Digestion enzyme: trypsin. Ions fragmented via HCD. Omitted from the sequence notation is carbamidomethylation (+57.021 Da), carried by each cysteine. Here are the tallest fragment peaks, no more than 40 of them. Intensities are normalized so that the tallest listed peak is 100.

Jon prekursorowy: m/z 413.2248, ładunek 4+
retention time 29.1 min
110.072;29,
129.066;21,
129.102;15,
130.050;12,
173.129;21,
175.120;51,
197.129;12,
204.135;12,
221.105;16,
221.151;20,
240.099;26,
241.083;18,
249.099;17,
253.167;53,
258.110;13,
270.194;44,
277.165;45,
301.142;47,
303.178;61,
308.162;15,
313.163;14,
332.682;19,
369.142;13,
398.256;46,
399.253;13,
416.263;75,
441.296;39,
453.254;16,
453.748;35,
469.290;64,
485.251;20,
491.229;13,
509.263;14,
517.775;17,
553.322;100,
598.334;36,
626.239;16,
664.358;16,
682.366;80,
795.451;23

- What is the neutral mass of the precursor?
  Multiplying (m/z − 1.00728) by 4 gives a neutral mass of 1648.870 Da.

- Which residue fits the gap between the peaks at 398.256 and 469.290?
  The peaks are 71.034 apart, matching alanine (A) with residue mass 71.037.

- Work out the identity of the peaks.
  y1: 175.12
y2: 303.18
y3: 416.26
y4: 553.32
y4++: 277.17
y5: 682.37
y6: 795.45
b2: 270.19
b3: 398.26
b4: 469.29
b5: 598.33
y5-H2O: 664.36
y5-H2O++: 332.68
y7-H2O++: 453.25
y7-NH3++: 453.75
y8-H2O++: 517.78
b2-NH3: 253.17
a4: 441.30
int. EQ-H2O: 240.10
int. EQ: 258.11
int. RQAE: 485.25
Imm-H: 110.07

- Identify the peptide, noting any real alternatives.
  IRQAEEQIEHLQR
P(correct): 0.99

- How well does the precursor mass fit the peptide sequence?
  Error +3.4 ppm vs. calculated m/z 413.2234.

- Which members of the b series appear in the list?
  b2, b3, b4 and b5.